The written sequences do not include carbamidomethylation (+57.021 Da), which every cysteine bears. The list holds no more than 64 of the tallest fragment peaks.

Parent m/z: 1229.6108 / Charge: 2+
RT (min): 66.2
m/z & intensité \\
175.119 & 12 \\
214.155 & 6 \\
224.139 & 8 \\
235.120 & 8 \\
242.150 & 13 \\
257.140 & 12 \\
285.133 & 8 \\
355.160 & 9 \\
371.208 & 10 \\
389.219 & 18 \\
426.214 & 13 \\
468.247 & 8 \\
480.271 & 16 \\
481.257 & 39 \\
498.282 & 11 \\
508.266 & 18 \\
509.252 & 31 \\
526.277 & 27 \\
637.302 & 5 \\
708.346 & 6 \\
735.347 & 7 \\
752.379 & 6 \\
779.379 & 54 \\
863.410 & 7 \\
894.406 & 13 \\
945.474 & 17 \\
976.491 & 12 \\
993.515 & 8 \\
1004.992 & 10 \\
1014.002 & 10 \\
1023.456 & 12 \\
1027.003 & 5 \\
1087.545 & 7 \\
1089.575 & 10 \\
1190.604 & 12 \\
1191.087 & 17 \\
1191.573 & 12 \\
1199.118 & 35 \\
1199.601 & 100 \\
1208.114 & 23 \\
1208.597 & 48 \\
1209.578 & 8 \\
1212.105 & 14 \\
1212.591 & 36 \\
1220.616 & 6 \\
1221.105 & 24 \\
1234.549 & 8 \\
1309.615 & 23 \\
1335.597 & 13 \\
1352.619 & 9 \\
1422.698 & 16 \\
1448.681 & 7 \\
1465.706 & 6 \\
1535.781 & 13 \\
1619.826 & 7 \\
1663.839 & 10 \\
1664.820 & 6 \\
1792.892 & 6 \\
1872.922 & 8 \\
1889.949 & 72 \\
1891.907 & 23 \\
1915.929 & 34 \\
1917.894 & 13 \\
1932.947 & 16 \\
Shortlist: {"QLFHPEQLITGK(carb)EDAANNYAR": "80%"}
Interpreted peaks: y1 at 175.119; a2 at 214.155; b2-H2O at 224.139; b2 at 242.150; PEQ internal at 355.160; b3-H2O at 371.208; b3 at 389.219; PEQL internal at 468.247; a4 at 498.282; b4-H2O at 508.266; b4-NH3 at 509.252; b4 at 526.277; y5 at 637.302; y6 at 708.346; b6-NH3 at 735.347; b6 at 752.379; y7 at 779.379; b7-NH3 at 863.410; y8 at 894.406; b8-NH3 at 976.491; b8 at 993.515; y9 at 1023.456; b9-NH3 at 1089.575; p-H2O++ at 1220.616; p-NH3++ at 1221.105; y11-NH3 at 1234.549; y12-NH3 at 1335.597; y12 at 1352.619; y13-NH3 at 1448.681; y13 at 1465.706; y17-NH3 at 1915.929; y17 at 1932.947

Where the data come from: Sample species: Dreissena polymorpha. The proteins were cleaved with trypsin. Measurements were performed with Q Exactive as the instrument.